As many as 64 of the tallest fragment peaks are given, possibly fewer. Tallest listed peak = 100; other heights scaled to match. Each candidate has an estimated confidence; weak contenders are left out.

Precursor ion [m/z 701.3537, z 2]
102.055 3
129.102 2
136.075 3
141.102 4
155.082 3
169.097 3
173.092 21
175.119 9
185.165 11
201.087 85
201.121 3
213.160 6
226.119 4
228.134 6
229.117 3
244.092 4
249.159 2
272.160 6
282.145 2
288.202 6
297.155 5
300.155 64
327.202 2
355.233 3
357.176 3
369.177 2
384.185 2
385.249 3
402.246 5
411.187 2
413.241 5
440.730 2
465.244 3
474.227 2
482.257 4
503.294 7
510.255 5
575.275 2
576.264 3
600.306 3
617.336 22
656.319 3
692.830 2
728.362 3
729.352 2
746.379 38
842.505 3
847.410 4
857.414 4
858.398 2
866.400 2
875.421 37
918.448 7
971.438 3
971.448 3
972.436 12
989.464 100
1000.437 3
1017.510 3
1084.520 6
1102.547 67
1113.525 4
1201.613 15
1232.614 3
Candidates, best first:
1) AEVLNEENTNLR [confident, 99%]
Mods: none
Chemical formula: C57H96N18O23
Precursor mass error: +2.3 ppm
Matched intensity: 86%
Cleavages seen: 10 of 11
Precursor neutral mass: 1400.693 Da
Residues whose order the peaks leave open: A1-E2
Explained peaks:
imm E 102.06
a2 173.09
y1 175.12
int. VL-CO 185.17
b2 201.09
int. EV-CO 201.12
int. VL 213.16
int. LN 228.13
int. EV 229.12
int. NE 244.09
a3 272.16
b3-H2O 282.15
y2 288.20
b3 300.16
int. VLN 327.20
int. LNE 357.18
y3 402.25
b4 413.24
y4 503.29
b5-NH3 510.26
y5-NH3 600.31
y5 617.34
b6 656.32
y6-H2O 728.36
y6-NH3 729.35
y6 746.38
y7-H2O 857.41
y7-NH3 858.40
y7 875.42
y8-H2O 971.45
y8-NH3 972.44
y8 989.46
y9 1102.55
y10 1201.61

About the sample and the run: Species of origin: Arabidopsis thaliana. Proteins were cut into peptides with trypsin. MS used: Q Exactive HF. Fragments with a clear isotope pattern were recalculated as singly charged ions.